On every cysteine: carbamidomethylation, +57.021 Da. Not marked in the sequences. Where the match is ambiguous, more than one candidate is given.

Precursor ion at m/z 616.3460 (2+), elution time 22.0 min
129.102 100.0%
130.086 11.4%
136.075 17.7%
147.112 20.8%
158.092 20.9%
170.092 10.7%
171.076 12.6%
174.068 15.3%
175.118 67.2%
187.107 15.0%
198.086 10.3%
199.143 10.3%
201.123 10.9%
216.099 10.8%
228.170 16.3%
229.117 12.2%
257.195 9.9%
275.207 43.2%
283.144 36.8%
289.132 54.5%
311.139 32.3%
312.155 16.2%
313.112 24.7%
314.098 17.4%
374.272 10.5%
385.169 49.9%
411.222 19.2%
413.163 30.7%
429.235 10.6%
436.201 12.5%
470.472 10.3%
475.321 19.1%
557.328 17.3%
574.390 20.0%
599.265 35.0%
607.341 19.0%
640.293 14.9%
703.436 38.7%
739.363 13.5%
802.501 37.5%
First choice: QSDVVEVTVKK [99%]
PTMs: none; Formula: C53H94N14O19; Monoisotopic mass: 1230.6820 Da; Residues the ladder does not order: Q1-S2, D3-V4
Marked peaks: y1-H2O = 129.102, y2 = 275.207, y6 = 703.436, y7 = 802.501, b4-NH3 = 413.163, b3-H2O = 313.112, y1 = 147.112, y5 = 574.390, y4 = 475.321, prec-H2O++ = 607.341, b3-NH3 = 314.098, b6-H2O = 640.293, b7-H2O = 739.363, y1-NH3 = 130.086, b2 = 216.099, int. VEVT = 429.235, y3 = 374.272, b2-H2O = 198.086, y2-H2O = 257.195

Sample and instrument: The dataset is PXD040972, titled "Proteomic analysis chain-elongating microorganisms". A chain-elongating enrichment culture dominated by Clostridium kluyveri was grown in batch bioreactors with ethanol as the only substrate (or with added acetate or butyrate) to test whether the catabolic stoichiometry shifts, for example to direct ethanol-to-hexanoate conversion. Whole-cell shotgun proteomics compared biomass from the inoculum with samples taken at the start of later metabolic phases of the ethanol-only batch, each injected in technical replicate. Experimental condition: organism: Clostridium kluyveri-dominated enrichment culture; material: cell pellet; medium: mineral medium. Enzyme: trypsin. MS instrument: Q Exactive | fragmentation: HCD.